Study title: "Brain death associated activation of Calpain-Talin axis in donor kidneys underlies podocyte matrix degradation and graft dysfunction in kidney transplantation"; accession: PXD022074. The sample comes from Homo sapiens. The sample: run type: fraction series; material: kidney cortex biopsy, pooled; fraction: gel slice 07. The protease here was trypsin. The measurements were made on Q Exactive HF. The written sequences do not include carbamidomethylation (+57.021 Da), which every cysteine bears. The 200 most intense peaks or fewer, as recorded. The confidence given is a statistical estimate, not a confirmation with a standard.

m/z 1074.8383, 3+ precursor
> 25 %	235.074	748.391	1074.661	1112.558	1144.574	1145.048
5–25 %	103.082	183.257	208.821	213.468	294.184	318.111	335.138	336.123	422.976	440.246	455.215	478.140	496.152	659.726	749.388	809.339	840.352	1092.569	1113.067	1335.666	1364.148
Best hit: SM[Oxidation]TCPATGIPEDM[Oxidation]LTHIGSVASSVPLEDFK - 0.90
Theoretical neutral mass: 3221.4931 Da
Precursor error: +0.0 ppm
Species: Homo sapiens
Labelled peaks: 235.074 = b2 | 294.184 = y2 | 318.111 = b3-H2O | 336.123 = b3 | 455.215 = int IPED | 478.140 = b4-H2O | 496.152 = b4 | 748.391 = y6 | 749.388 = y6 isotope | 1092.569 = y10 | 1112.558 = y21-CH4SO 2+ | 1113.067 = y21-CH4SO 2+ isotope | 1144.574 = y21 2+ | 1335.666 = y13